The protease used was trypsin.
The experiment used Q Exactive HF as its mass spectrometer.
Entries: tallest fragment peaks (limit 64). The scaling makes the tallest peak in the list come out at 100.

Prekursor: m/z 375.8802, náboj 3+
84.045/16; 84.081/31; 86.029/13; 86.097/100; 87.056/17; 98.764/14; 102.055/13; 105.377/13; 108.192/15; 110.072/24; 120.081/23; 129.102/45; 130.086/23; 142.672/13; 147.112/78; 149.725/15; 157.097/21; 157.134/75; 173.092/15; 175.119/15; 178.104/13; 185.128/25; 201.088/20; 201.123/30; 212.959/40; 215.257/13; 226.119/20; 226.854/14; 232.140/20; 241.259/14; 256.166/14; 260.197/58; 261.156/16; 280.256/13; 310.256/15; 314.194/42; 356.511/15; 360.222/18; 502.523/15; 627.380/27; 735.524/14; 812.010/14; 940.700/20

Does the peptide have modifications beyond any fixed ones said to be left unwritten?
No, nothing to report.

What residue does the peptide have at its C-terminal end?
That is lysine (K).

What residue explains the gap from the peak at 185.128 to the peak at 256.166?
The gap is 71.038, which matches alanine (A), residue mass 71.037.

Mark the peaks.
84.05 imm(E-H2O)
84.08 imm(K-NH3)
86.10 imm(L/I)
87.06 imm(N)
102.06 imm(E)
129.10 y1-H2O
130.09 y1-NH3
147.11 y1
157.13 a2
185.13 b2
256.17 b3
261.16 y2
314.19 y6²⁺
360.22 y3
627.38 y6

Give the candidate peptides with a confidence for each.
ALAENPGLVNK (99%)

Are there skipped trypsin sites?
Count: 0.

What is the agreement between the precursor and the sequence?
The computed m/z is 375.8803; the error is therefore -0.2 ppm.

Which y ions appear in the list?
y1, y2, y3 and y6.

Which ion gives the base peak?
The signal at m/z 86.097 corresponds to imm(L/I), namely the immonium ion of leucine or isoleucine.